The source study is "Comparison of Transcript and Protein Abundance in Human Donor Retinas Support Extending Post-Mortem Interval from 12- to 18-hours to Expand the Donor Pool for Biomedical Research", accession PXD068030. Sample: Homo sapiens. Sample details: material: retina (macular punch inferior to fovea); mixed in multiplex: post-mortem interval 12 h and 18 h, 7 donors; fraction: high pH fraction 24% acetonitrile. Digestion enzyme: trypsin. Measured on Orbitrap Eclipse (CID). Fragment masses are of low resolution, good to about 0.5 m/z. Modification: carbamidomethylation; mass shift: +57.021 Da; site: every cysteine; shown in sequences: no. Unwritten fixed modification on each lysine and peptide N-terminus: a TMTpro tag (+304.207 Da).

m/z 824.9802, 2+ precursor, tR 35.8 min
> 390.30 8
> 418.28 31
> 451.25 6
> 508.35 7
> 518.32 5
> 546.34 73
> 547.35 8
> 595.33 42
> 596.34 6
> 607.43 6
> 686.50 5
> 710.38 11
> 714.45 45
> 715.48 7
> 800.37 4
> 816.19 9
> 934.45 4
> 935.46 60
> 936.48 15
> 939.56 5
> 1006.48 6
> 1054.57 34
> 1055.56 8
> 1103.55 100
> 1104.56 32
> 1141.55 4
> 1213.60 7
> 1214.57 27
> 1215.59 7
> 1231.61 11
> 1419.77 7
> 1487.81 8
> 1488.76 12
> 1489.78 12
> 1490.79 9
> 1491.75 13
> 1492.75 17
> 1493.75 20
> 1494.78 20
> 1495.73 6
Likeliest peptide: LQPAPQDSGK - 0.99
Modifications: only the fixed ones
Elemental formula: C60[13C]14H123N15[15N]4O22
Theoretical neutral mass: 1647.9441 Da
Mass error: +1.0 ppm
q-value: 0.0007
Source protein: S-arrestin (SAG, P10523)
Position in protein: 136-145
Taxon: Homo sapiens
Measured neutral mass: 1647.946 Da
Termini: one end was not made by the enzyme
Order not shown by the fragments: P5-Q6
Peak identities: 390.30 a1 | 418.28 b1 | 451.25 y1 | 508.35 y2 | 518.32 a2 | 546.34 b2 | 547.35 b2 iso1 | 595.33 y3 | 596.34 y3 iso1 | 607.43 y9-H2O++ | 686.50 a4 | 710.38 y4 | 714.45 b4 | 715.48 b4 iso1 | 816.19 precursor-H2O++ | 935.46 y6 | 936.48 y6 iso1 | 939.56 b6 | 1006.48 y7 | 1054.57 b7 | 1055.56 b7 iso1 | 1103.55 y8 | 1104.56 y8 iso1 | 1141.55 b8 | 1213.60 y9-H2O | 1214.57 y9-NH3 | 1215.59 y9-NH3 iso1 | 1231.61 y9